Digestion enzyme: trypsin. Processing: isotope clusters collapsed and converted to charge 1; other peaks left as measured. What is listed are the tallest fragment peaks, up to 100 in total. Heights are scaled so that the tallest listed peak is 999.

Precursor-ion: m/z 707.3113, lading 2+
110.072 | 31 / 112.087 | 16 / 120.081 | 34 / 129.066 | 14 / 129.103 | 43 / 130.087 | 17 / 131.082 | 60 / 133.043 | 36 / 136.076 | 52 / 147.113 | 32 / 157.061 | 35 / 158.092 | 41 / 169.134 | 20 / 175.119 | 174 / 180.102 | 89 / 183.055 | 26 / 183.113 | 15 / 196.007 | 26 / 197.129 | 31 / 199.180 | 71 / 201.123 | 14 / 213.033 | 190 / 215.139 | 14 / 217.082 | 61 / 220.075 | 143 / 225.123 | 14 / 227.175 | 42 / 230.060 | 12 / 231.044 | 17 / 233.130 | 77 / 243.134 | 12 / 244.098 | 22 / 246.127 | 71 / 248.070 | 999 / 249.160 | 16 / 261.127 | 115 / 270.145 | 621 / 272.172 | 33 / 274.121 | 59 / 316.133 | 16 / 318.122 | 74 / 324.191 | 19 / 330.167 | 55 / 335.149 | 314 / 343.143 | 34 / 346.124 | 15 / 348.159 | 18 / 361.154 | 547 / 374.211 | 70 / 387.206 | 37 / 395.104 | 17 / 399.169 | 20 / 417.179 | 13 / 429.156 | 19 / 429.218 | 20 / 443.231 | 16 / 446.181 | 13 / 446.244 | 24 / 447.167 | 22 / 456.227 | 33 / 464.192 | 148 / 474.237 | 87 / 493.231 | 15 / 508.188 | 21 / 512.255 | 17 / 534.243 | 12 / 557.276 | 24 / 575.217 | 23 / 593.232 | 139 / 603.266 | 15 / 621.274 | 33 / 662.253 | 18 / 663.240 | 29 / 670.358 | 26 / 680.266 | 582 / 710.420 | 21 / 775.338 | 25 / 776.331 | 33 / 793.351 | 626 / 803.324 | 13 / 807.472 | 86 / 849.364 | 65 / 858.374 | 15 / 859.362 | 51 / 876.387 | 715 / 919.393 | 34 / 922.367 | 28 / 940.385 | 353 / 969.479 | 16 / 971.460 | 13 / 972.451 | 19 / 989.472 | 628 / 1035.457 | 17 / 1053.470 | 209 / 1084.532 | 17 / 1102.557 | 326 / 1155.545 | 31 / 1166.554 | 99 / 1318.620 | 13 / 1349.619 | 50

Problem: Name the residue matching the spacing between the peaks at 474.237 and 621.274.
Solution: The interval measures 147.037 and matches methionine (M) with oxidation, residue mass 147.035.

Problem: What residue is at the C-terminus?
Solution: Arginine [R].

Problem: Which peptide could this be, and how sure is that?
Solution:
  SC(cam)LLM(ox)LSEEC(cam)R (near certain)

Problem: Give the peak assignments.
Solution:
- 112.087: R-NH3 immonium
- 133.043: C(cam) immonium
- 158.092: y1-NH3
- 175.119: y1
- 183.113: internal LS-H2O
- 199.180: internal LL-CO
- 201.123: internal LS
- 217.082: internal SE
- 220.075: a2
- 227.175: internal LL
- 230.060: b2-H2O
- 233.130: internal LM(ox)-CO
- 246.127: internal C(cam)L-CO
- 248.070: b2
- 261.127: internal LM(ox)
- 274.121: internal C(cam)L
- 318.122: y2-NH3
- 330.167: internal LSE
- 335.149: y2
- 343.143: b3-H2O
- 346.124: internal SEE
- 348.159: internal M(ox)LS
- 361.154: b3
- 374.211: internal LLM(ox)
- 387.206: internal C(cam)LL
- 446.181: y3-H2O
- 446.244: a4
- 447.167: y3-NH3
- 456.227: b4-H2O
- 464.192: y3
- 474.237: b4
- 534.243: internal C(cam)LLM(ox)
- 557.276: b5-CH4SO
- 593.232: y4
- 603.266: b5-H2O
- 621.274: b5
- 662.253: y5-H2O
- 663.240: y5-NH3
- 670.358: b6-CH4SO
- 680.266: y5
- 775.338: y6-H2O
- 776.331: y6-NH3
- 793.351: y6
- 876.387: y7-CH4SO
- 922.367: y7-H2O
- 940.385: y7
- 989.472: y8-CH4SO
- 1035.457: y8-H2O
- 1053.470: y8
- 1102.557: y9-CH4SO
- 1166.554: y9

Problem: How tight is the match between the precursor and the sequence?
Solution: The computed m/z is 707.3122; the error is therefore -1.2 ppm.

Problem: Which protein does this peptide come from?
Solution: Protein nessun dorma (LOC118281720, A0A9R0EXH0, Spodoptera frugiperda), residues 341 to 351; number of other genes with the same peptide: 1.

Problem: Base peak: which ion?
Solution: The peak at m/z 248.070 is the ion b2, which here means the first 2 residues (SC), charge 1+.